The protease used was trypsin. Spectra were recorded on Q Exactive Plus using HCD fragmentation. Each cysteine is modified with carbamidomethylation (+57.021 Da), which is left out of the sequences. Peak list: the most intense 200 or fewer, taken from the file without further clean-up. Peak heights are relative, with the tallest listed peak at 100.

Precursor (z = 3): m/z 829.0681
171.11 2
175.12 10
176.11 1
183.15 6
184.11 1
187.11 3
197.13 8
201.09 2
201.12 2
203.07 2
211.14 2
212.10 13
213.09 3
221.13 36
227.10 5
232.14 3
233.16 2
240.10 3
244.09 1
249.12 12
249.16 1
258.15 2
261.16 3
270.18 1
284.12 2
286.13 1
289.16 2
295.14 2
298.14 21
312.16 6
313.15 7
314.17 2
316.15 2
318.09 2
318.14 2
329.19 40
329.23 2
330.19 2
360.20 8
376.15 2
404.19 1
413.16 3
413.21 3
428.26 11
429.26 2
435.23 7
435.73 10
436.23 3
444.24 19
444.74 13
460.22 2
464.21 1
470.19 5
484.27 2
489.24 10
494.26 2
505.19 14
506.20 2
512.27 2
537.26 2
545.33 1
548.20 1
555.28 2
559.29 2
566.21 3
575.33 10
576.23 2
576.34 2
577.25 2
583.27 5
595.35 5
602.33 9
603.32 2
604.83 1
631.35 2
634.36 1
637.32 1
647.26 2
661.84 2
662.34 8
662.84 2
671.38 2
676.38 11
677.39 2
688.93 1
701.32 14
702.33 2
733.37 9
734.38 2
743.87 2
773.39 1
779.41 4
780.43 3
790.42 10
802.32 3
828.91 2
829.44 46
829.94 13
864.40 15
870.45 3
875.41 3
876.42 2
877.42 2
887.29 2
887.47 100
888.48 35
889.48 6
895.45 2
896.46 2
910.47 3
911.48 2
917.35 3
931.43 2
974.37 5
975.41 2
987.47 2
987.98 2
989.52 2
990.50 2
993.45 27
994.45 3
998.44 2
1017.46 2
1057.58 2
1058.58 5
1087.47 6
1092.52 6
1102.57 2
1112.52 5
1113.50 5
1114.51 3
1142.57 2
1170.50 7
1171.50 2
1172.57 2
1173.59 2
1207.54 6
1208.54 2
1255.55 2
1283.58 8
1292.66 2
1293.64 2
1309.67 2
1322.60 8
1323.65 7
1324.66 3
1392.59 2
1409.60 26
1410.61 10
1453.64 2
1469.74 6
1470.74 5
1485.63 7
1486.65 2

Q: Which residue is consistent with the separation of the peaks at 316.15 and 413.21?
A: The gap equals 97.06 and corresponds to proline (P), which has a residue mass of 97.05.

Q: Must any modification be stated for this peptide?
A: No, none.

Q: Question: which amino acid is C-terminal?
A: The residue is arginine (R).

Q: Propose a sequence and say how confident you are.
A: DSIPVPDYEPEADGIPNTFVPGR
Probability: 99%

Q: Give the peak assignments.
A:
171.11,internal GI
175.12,y1
183.15,internal IP-CO
184.11,internal PN-CO
197.13,internal PV
201.09,internal EA
201.12,internal SI
203.07,b2
211.14,internal IP
212.10,internal PN
213.09,internal PD
227.10,internal EP
232.14,y2
244.09,internal ADG
295.14,internal PNT-H2O
298.14,b3-H2O
312.16,y3-NH3
313.15,internal PNT
316.15,b3
329.19,y3
330.19,y3 iso1
376.15,internal PDY
413.21,b4
428.26,y4
435.23,y8-H2O++
435.73,y8-NH3++
436.23,y8-NH3++ iso1
444.24,y8++
444.74,y8++ iso1
460.22,internal PNTF
484.27,a5
494.26,b5-H2O
505.19,internal PDYE
506.20,internal PDYE iso1
512.27,b5
559.29,internal PNTFV
575.33,y5
576.34,y5 iso1
583.27,internal PEADGI
676.38,y6
677.39,y6 iso1
701.32,internal PVPDYE
702.33,internal PVPDYE iso1
773.39,y7-NH3
790.42,y7
870.45,y8-NH3
887.47,y8
888.48,y8 iso1
889.48,y8 iso2
987.47,y18++
987.98,y18++ iso1
998.44,b9-H2O
1057.58,y10
1113.50,b10
1114.51,b10 iso1
1469.74,y14
1470.74,y14 iso1
1485.63,b14
Further peaks fit a co-eluting peptide: TFSDDVEMMLEANR (2+, m/z 829.36): b2 249.12, y2 289.16, y3 360.20, y4 489.24, b5 566.21, y5 602.33, y6 733.37, y7 864.40, y8 993.45, y9 1092.52, y10 1207.54, y12 1409.60